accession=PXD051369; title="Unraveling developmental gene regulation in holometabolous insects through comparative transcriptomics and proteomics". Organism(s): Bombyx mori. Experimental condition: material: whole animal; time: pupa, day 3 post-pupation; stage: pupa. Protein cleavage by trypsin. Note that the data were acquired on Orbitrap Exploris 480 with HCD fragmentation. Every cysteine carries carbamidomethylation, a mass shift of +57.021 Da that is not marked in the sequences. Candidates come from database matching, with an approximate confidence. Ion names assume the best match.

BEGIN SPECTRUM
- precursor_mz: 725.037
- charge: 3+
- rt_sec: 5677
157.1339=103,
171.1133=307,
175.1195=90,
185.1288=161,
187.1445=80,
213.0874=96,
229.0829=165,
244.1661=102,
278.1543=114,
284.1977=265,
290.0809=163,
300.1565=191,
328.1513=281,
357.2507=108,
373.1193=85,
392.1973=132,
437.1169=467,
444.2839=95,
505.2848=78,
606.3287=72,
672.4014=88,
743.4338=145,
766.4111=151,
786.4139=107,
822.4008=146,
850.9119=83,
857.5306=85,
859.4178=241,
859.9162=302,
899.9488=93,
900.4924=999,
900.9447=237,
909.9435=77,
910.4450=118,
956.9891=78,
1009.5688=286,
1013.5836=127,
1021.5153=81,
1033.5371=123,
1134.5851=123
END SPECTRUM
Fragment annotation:
mz,ion
171.1133,b_2+
278.1543,y_2+
284.1977,b_3+
300.1565,internal GEL
392.1973,y_3+
505.2848,y_4+
606.3287,y_5+
859.4178,y_15++
859.9162,y_15++ 13C
909.9435,y_16++
910.4450,y_16++ 13C
1021.5153,b_10-H2O+
1033.5371,y_9+
1134.5851,y_10+
Putative IDs:
1) GILATPDFSHTGELQTLNMK (high)
Modified residues: none | Chemical formula: C95H153N25O31S | Calculated monoisotopic mass: 2172.0885 Da | Share of listed intensity explained: 32% | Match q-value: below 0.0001 | Neutral mass: 2172.089 Da
Probable second peptide in the scan: RTQLTGEVVYNDHEVGLQIALDSPIK, charge 4, m/z 724.64; its peaks: y_3+ 357.2507, y_4+ 444.2839, y_7+ 743.4338, b_7+ 786.4139